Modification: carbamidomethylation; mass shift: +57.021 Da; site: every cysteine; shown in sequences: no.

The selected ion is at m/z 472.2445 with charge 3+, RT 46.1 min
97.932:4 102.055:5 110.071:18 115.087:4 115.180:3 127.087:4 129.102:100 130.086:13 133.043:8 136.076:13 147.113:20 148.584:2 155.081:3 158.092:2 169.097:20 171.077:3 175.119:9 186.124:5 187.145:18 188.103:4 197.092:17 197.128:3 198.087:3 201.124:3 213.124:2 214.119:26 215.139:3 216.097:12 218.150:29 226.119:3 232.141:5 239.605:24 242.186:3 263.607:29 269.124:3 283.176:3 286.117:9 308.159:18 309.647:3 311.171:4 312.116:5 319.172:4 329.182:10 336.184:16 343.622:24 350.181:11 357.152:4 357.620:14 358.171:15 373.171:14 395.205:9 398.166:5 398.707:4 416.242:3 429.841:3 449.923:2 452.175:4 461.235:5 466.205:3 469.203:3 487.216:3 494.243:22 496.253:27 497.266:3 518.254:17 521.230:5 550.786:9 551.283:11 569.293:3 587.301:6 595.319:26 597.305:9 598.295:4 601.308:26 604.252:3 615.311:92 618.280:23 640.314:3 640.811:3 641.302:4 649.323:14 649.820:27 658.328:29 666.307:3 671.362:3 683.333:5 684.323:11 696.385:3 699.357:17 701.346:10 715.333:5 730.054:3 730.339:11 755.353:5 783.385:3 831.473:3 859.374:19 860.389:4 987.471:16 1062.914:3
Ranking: {"VNTLKEDPGNEAK": 0.99}
Mods: none | Monoisotopic mass: 1413.7100 Da | Precursor error: +1.2 ppm | Cleavages seen: 11 of 12 | Protein match: Delta(3),Delta(2)-enoyl-CoA isomerase (NEMVEDRAFT_v1g194333, A7SWU2) | Protein positions: 46-58 | Neutral mass: 1413.712 Da | Residues whose order the peaks leave open: N10-E11
Peak assignments: 102.055 = immonium E | 127.087 = int. PG-CO | 129.102 = y1-H2O | 130.086 = y1-NH3 | 147.113 = y1 | 155.081 = int. PG | 186.124 = a2 | 187.145 = int. TL-CO | 188.103 = int. NT-CO | 197.092 = b2-NH3 | 197.128 = int. TL-H2O | 198.087 = int. NT-H2O | 201.124 = y2-NH3 | 214.119 = b2 | 215.139 = int. TL | 216.097 = int. NT | 218.150 = y2 | 242.186 = int. LK | 269.124 = int. PGN | 308.159 = y6++ | 329.182 = y3-H2O | 373.171 = int. KED | 398.166 = int. PGNE | 461.235 = y4 | 469.203 = int. PGNEA | 494.243 = y9++ | 518.254 = y5 | 550.786 = y10++ | 551.283 = y10++ iso1 | 597.305 = y6-H2O | 601.308 = y11++ | 615.311 = y6 | 649.323 = y12-H2O++ | 649.820 = y12-NH3++ | 658.328 = y12++ | 730.339 = y7 | 783.385 = b7-NH3 | 859.374 = y8 | 987.471 = y9

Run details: Sample origin: Nematostella vectensis. Digestion protease: trypsin. Acquired on Q Exactive with HCD.